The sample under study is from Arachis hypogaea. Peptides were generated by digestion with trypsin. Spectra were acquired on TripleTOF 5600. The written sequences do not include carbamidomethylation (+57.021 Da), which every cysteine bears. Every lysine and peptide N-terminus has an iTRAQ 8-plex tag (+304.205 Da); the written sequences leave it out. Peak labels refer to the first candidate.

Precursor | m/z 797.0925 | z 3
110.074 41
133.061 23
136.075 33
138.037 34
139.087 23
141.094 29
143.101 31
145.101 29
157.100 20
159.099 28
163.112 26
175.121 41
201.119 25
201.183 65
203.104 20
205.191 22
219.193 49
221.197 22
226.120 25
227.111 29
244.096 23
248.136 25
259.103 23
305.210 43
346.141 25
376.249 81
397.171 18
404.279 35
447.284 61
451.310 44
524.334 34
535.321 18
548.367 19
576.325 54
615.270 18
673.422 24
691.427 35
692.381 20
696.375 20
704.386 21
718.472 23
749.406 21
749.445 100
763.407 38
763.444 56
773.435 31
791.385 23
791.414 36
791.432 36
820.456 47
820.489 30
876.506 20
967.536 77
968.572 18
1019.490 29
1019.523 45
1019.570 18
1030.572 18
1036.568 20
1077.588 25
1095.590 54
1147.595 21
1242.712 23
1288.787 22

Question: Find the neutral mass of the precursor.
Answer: 2388.256 Da, i.e. (m/z − 1.00728) × 3.

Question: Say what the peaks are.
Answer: 175.121 y1 +R; 524.334 y4 +HLV; 749.445 y6 +PQ; 820.489 y7 +A; 967.536 y8 +F; 1095.590 y9 +Q; 376.249 b1 +A; 447.284 b2 +A; 576.325 b3 +E; 704.386 b4 +Q; 791.414 b5 +S; 1019.523 b7 +LD; 1147.595 b8 +Q; 110.074 imm. H; 305.210 intact tag

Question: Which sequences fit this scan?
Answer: AAEQSLDQFQFAPQHLVR
ID confidence: confident, 99%